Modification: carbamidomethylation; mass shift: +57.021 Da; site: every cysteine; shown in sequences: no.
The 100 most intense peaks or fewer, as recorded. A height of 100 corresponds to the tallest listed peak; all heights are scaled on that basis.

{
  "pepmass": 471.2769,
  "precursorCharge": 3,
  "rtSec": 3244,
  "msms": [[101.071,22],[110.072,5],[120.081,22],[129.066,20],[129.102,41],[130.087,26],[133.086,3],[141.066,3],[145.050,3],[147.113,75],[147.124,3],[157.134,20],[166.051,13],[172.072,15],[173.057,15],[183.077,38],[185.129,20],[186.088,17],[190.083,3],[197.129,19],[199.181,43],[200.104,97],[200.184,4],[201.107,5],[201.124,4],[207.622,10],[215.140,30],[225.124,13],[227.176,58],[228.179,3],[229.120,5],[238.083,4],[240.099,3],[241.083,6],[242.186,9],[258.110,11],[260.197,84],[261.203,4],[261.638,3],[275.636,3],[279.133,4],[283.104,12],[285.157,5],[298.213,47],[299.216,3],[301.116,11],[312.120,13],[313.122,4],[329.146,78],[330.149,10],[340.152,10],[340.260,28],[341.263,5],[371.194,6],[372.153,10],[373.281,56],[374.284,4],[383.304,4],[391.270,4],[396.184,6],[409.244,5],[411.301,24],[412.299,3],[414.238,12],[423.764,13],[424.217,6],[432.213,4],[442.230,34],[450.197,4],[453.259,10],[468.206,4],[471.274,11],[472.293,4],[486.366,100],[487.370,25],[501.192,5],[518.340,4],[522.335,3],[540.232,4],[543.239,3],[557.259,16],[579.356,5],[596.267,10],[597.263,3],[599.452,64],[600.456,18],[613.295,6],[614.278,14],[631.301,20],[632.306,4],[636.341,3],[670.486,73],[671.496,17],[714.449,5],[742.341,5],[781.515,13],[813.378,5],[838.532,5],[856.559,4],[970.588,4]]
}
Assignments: y_1+ 147.113 | y_2+ 260.197 | y_3+ 373.281 | y_4+ 486.366 | y_5+ 599.452 | y_6+ 670.486 | y_9+ 970.588 | b_2+ 200.104 | b_3+ 329.146 | b_4+ 442.230 | b_5+ 557.259 | b_6+ 614.278 | b_7+ 742.341 | b_8+ 813.378 | y_1-H2O+ 129.102 | y_1-NH3+ 130.087 | y_2-H2O+ 242.186 | y_7-NH3+ 781.515 | b_2-NH3+ 183.077 | b_3-NH3+ 312.120 | b_4-H2O+ 424.217 | b_5-NH3+ 540.232 | b_6-H2O+ 596.267 | a_4+ 414.238 | prec+++ 471.274 | int. AL-CO 157.134 | int. DG 173.057 | int. AL 185.129 | int. GQ 186.088 | int. LL-CO 199.181 | int. ID-CO 201.124 | int. LL 227.176 | int. ID 229.120 | int. QE-H2O 240.099 | int. QE 258.110 | int. ALL 298.213 | int. DGQ 301.116 | int. LLL 340.260 | int. QEI 371.194 | int. DGQA 372.153 | imm. Q 101.071 | int. LL-CO M+1 200.184 | b_2+ M+1 201.107 | int. LL M+1 228.179 | y_2+ M+1 261.203 | int. ALL M+1 299.216 | b_3-NH3+ M+1 313.122 | b_3+ M+1 330.149 | int. LLL M+1 341.263 | y_3+ M+1 374.284 | y_4+ M+1 487.370 | y_5+ M+1 600.456
Sequences that fit:
* AQEIDGQALLLLK, 99%
Modifications: none | Calculated monoisotopic mass: 1410.8082 Da | Precursor mass error: +0.5 ppm | Bonds covered: 11 of 12 | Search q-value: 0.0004 | Measured neutral mass: 1410.809 Da

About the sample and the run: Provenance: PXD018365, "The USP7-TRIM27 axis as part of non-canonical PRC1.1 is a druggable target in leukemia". The sample is from Homo sapiens. The study examines how the deubiquitinase USP7 and TRIM27 contribute to the non-canonical PRC1.1 Polycomb complex in leukemia cells. GFP-tagged Polycomb subunits or USP7 were pulled down from K562 nuclear extracts, and interactors were quantified label-free. Pull-downs compared USP7 inhibitor (P22077) treatment with DMSO vehicle. Experimental condition: strain: K562; genotype: expressing GFP-RING1B; treatment: vehicle (DMSO); extract: GFP-Trap pull-down. Proteolysis: trypsin. Tandem mass spectra were obtained on Q Exactive by means of HCD fragmentation.